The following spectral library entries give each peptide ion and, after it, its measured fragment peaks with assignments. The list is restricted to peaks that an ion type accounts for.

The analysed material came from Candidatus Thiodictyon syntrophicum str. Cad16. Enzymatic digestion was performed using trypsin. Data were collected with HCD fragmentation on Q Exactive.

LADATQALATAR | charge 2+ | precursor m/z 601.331
157.134 57 a2
159.077 6 internal AD-28
175.119 27 y1
185.128 52 b2
187.071 13 internal AD
230.114 7 internal TQ
246.156 6 y2
258.108 7 internal ADA
270.108 8 internal DAT-18
288.119 6 internal DAT
300.155 76 b3
301.150 4 internal ATQ
343.197 8 a4
347.203 16 y3
356.708 4 y7-18(2+)
359.156 5 internal ADAT
371.193 6 b4
418.241 53 y4
442.751 5 y9-18(2+)
454.228 8 b5-18
531.325 71 y5
671.333 4 b7
713.393 6 y7-17
730.421 97 y7
831.467 100 y8
902.507 40 y9
999.516 7 y10-18
1000.520 7 y10-18 M+1
1017.533 90 y10
1088.570 34 y11
Estimated probability: 99%

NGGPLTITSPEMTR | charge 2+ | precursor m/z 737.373
155.082 3 internal GP
172.071 7 b2
175.119 5 y1
183.149 14 internal PL-28
211.145 4 internal PL
212.103 4 internal GGP
229.093 5 b3
294.181 7 internal PLT-18
309.119 4 b4-17
312.193 7 internal PLT
326.147 3 b4
407.206 4 y3
422.201 4 b5-17
522.267 16 b6-18
523.250 7 b6-17
633.301 30 y5
720.331 37 y6
821.382 100 y7
934.465 71 y8
1035.514 75 y9
1245.651 21 y11
Estimated probability: 99%